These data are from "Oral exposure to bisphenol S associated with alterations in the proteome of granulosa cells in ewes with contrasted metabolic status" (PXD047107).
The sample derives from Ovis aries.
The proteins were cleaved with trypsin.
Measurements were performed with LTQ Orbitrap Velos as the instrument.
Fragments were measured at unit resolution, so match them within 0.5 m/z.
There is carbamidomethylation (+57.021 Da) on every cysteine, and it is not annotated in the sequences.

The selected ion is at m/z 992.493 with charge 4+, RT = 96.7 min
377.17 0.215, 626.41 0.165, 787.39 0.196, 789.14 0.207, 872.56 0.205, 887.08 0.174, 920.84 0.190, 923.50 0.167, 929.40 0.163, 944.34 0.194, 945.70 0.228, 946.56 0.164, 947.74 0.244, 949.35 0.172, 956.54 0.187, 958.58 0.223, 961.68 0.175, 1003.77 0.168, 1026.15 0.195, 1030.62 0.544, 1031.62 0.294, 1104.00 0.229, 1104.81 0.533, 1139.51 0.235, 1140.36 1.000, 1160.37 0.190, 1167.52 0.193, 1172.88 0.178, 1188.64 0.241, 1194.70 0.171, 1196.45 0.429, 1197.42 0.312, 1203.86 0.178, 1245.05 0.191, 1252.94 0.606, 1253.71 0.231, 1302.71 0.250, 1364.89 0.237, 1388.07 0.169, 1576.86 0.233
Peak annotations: y(16)(2+) = 923.50, y(18)(2+) = 1030.62, y(19)(2+) = 1104.00, y(22)(2+) = 1252.94, b(12) = 1364.89, b(17)-H2O(2+) = 945.70, b(14)(2+) or y(14)(2+) = 789.14, y(20)(2+) or b(20)(2+) = 1139.51, b(21)(2+) or y(21)(2+) = 1196.45, y(14) or b(14) = 1576.86
Sequence: ASVMLEHDPQYAVILAFDVRIERDAQEMADSLGVR with a sodium ion in place of a proton (+21.982 Da) (unlocalised), probability 0.40; else something unlisted, probability 0.60
Neutral mass: 3965.943 Da